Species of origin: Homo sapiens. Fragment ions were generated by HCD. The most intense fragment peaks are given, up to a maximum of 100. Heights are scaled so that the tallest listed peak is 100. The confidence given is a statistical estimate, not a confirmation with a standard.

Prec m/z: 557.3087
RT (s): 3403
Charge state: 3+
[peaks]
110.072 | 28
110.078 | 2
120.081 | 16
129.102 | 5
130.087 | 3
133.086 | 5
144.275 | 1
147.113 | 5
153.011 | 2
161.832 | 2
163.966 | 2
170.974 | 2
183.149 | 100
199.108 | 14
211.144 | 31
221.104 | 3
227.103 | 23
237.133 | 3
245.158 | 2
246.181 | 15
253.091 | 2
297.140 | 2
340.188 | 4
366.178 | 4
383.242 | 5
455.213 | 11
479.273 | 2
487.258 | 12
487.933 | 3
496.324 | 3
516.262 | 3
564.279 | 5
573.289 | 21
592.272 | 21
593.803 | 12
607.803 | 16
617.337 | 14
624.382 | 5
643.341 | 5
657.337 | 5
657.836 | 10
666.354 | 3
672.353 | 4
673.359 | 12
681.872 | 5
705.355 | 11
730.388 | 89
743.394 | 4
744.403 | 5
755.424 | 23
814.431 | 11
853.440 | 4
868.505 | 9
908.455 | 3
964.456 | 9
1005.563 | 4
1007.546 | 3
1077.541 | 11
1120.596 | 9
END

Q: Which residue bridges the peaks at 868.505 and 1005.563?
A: Gap: 137.058 | Match: histidine (H) | Residue mass: 137.059

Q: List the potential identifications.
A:
1. PLPEIDHIMQLHVK	0.99

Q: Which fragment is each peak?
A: 110.072: imm(H); 129.102: y1-H2O+; 130.087: y1-NH3+; 147.113: y1+; 183.149: a2+; 199.108: int. PE-CO; 211.144: b2+; 227.103: int. PE; 237.133: int. HV; 246.181: y2+; 253.091: int. DH; 340.188: int. LPE; 366.178: int. IDH; 383.242: y3+; 455.213: int. PEID; 487.258: y12+++; 496.324: y4+; 592.272: int. PEIDH; 617.337: y10++; 624.382: y5+; 705.355: int. PEIDHI; 730.388: y12++; 755.424: y6+; 868.505: y7+; 1005.563: y8+; 1120.596: y9+